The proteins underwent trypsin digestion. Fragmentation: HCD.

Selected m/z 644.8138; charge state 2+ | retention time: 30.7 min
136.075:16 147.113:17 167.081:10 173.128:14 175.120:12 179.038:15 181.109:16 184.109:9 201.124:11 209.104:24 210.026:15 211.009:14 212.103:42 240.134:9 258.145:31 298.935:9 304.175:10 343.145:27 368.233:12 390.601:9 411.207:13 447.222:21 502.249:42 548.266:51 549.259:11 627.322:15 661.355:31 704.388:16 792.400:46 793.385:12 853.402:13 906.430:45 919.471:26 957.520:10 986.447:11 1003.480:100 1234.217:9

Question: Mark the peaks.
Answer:
mz,ion
1003.48,y9
548.27,y5
792.40,y7
906.43,y8
212.10,internal PN
502.25,y9^2
661.36,y6
258.15,a3
343.15,internal PNM
447.22,y4
147.11,y1
986.45,y9-NH3
184.11,internal PN-CO

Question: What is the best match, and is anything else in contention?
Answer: DGIPNMLTGNEK (99%)

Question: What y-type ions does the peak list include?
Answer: y1, y4, y5, y6, y7, y8 and y9.

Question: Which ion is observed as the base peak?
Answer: Peak m/z 1003.480 -> y9: the last 9 residues (PNMLTGNEK), charge 1+.

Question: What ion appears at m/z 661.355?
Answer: The peak at m/z 661.355 comes from y6, that is, the last 6 residues (LTGNEK), charge 1+.